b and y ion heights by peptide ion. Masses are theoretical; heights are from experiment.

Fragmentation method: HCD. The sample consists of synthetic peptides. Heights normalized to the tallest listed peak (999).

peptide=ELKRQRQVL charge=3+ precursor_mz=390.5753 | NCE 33
132.102/373 y1
231.170/48 y2
400.248/325 y6(2+)
406.248/373 b6(2+)
464.296/999 y7(2+)
470.278/229 b7(2+)
515.330/48 y4
519.812/217 b8(2+)
520.838/518 y8(2+)
643.389/96 y5

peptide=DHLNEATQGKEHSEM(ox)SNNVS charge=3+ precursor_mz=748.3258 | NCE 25
106.050/10 y1
205.118/50 y2
253.093/130 b2
366.177/50 b3
391.177/10 b7(2+)
480.220/10 b4
609.263/30 b5
612.286/10 b11(2+)
680.300/999 b6
680.816/30 b12(2+)
724.332/20 b13(2+)
781.348/20 b7
788.853/20 b14(2+)
862.371/40 b15(2+)
905.887/20 b16(2+)
939.400/30 y17(2+)
962.908/60 b17(2+)
995.942/50 y18(2+)
1019.930/250 b18(2+)
1069.464/20 b19(2+)

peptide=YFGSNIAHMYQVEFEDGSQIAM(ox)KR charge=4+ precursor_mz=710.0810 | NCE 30
175.119/75 y1
303.214/32 y2
311.139/226 b2
368.160/32 b3
425.234/32 y7(2+)
450.249/32 y3
453.745/193 y8(2+)
511.258/97 y9(2+)
521.286/172 y4
575.780/107 y10(2+)
634.370/118 y5
649.314/150 y11(2+)
695.656/75 y17(3+)
713.835/107 y12(2+)
719.335/75 y18(3+)
757.030/32 y19(3+)
762.429/86 y6
763.369/64 y13(2+)
824.055/32 y21(3+)
827.399/64 y14(2+)
843.062/999 y22(3+)
849.461/64 y7
892.084/290 y23(3+)
906.483/150 y8
908.930/140 y15(2+)
974.451/140 y16(2+)
1021.510/183 y9
1042.980/150 y17(2+)
1078.499/161 y18(2+)
1150.552/140 y10
1297.620/75 y11